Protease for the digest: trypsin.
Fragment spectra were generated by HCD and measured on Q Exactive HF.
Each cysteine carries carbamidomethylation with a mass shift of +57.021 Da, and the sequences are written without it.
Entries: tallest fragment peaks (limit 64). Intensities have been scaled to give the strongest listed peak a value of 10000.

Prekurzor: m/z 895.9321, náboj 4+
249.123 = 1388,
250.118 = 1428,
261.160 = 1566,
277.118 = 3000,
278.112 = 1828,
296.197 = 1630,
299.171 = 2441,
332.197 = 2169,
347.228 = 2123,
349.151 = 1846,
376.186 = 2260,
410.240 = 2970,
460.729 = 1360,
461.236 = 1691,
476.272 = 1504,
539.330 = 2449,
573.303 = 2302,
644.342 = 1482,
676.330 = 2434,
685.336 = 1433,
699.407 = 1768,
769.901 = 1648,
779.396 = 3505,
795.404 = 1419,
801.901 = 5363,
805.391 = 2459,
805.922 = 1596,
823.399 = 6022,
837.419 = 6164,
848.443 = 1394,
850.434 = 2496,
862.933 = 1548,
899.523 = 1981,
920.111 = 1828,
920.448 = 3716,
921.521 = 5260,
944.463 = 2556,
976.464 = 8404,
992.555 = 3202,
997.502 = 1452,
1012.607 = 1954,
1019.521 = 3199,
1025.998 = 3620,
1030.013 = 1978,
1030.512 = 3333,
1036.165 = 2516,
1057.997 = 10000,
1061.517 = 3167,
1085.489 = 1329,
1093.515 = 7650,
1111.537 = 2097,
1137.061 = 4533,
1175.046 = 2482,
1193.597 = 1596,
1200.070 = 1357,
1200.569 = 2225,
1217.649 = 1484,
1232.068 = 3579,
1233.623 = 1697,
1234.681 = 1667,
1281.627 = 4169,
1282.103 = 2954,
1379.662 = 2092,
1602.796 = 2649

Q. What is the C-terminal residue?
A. K = lysine.

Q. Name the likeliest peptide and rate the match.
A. ALFESAGFPVVNYAYYDAPSHGLNFAGM[+15.9949]VESLK
Reliability: 99%

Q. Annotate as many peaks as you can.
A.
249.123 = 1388 [internal-FE-28],
250.118 = 1428 [internal-NY-28],
261.160 = 1566 [internal-LF],
277.118 = 3000 [internal-FE],
278.112 = 1828 [internal-NY],
296.197 = 1630 [internal-PVV],
299.171 = 2441 [?],
332.197 = 2169 [b3],
347.228 = 2123 [y3],
349.151 = 1846 [internal-NYA],
376.186 = 2260 [?],
410.240 = 2970 [internal-PVVN],
460.729 = 1360 [?],
461.236 = 1691 [b4],
476.272 = 1504 [y4],
539.330 = 2449 [?],
573.303 = 2302 [internal-PVVNY],
644.342 = 1482 [internal-PVVNYA],
676.330 = 2434 [b7],
685.336 = 1433 [?],
699.407 = 1768 [?],
769.901 = 1648 [y15-64^2+],
779.396 = 3505 [y7],
795.404 = 1419 [a8],
801.901 = 5363 [y15^2+],
805.391 = 2459 [b8-18],
805.922 = 1596 [?],
823.399 = 6022 [b8],
837.419 = 6164 [y16^2+],
848.443 = 1394 [?],
850.434 = 2496 [y8],
862.933 = 1548 [?],
899.523 = 1981 [?],
920.111 = 1828 [y25^3+],
920.448 = 3716 [b9],
921.521 = 5260 [?],
944.463 = 2556 [y18-64^2+],
976.464 = 8404 [y18^2+],
992.555 = 3202 [?],
997.502 = 1452 [y9],
1012.607 = 1954 [?],
1019.521 = 3199 [b10],
1025.998 = 3620 [y19-64^2+],
1030.013 = 1978 [?],
1030.512 = 3333 [?],
1036.165 = 2516 [?],
1057.997 = 10000 [y19^2+],
1061.517 = 3167 [y20-64^2+],
1085.489 = 1329 [?],
1093.515 = 7650 [y20^2+],
1111.537 = 2097 [y10],
1137.061 = 4533 [?],
1175.046 = 2482 [y21^2+],
1193.597 = 1596 [?],
1200.070 = 1357 [y22-64^2+],
1200.569 = 2225 [y22-64^2+ isotope],
1217.649 = 1484 [y12-64],
1232.068 = 3579 [y22^2+],
1233.623 = 1697 [?],
1234.681 = 1667 [?],
1281.627 = 4169 [?],
1282.103 = 2954 [?],
1379.662 = 2092 [y25^2+],
1602.796 = 2649 [y15]

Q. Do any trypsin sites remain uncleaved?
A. None were missed.